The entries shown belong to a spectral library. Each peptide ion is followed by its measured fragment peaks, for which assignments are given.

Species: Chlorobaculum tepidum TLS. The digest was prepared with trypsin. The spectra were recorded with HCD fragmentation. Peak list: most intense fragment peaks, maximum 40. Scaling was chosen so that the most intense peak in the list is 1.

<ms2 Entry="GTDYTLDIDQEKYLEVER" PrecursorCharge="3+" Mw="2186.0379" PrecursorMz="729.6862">
<mz>187.144 199.071 201.123 215.139 229.118 242.113 244.093 251.102 256.093 265.118 274.103 279.098 304.161 330.166 362.135 380.145 403.230 409.171 532.273 588.801 645.357 654.824 711.367 759.417 768.880 808.420 825.422 875.946 912.534 936.514 957.479 1013.578 1014.992 1065.557 1176.588 1193.615 1291.624 1308.642 1421.724 1536.751</mz>
<y>0.377 0.116 0.293 0.178 0.353 0.108 0.129 0.462 0.752 0.148 0.260 0.181 0.135 0.354 0.174 0.180 0.285 0.116 0.278 0.210 0.578 0.284 0.503 0.142 0.794 1.000 0.644 0.806 0.201 0.750 0.304 0.136 0.192 0.582 0.149 0.452 0.126 0.832 0.262 0.416</y>
<ann>"int(TL-CO)" "" "int(LD-CO)" "int(TL)" "int(LD)" "" "int(DQ)" "int(DY-CO)" "b3-H2O" "int(YT)" "b3" "int(DY)" "y2" "int(TLD)" "int(TDY-H2O)" "int(TDY)" "y3" "" "y4" "y9-NH3^2+" "y5" "y10^2+" "y11^2+" "" "y12^2+" "y6" "y13^2+" "y14^2+" "" "y7" "y15^2+" "" "y16^2+" "y8" "y9-NH3" "y9" "y10-NH3" "y10" "y11" "y12"</ann>
</ms2>
ID confidence: 99%

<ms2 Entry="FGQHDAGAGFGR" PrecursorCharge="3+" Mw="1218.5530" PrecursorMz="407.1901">
<mz>205.097 215.114 221.103 230.149 232.140 253.093 290.146 294.148 314.164 333.667 334.181 343.187 344.175 375.185 375.235 377.217 403.231 421.147 429.262 436.230 441.218 444.212 452.981 456.256 457.259 488.250 490.262 507.268 512.559 552.247 564.288 571.320 585.372 602.329 635.326 662.313 666.329 707.448 750.353 887.415</mz>
<y>0.178 0.154 0.149 0.147 0.486 0.377 0.237 0.158 0.275 0.288 0.159 0.463 0.250 0.266 0.225 0.243 0.260 0.161 0.168 0.662 0.189 0.201 0.148 0.190 0.257 0.207 0.738 0.179 0.162 0.206 0.371 0.358 1.000 0.232 0.643 0.221 0.168 0.156 0.426 0.185</y>
<ann>"b2" "y2-NH3" "" "" "y2" "" "" "" "" "" "" "" "" "" "" "" "" "" "" "y4" "" "y9^2+" "" "" "" "" "" "y5" "" "" "y6" "" "" "" "y7" "" "" "" "y8" "y9"</ann>
</ms2>
ID confidence: 99%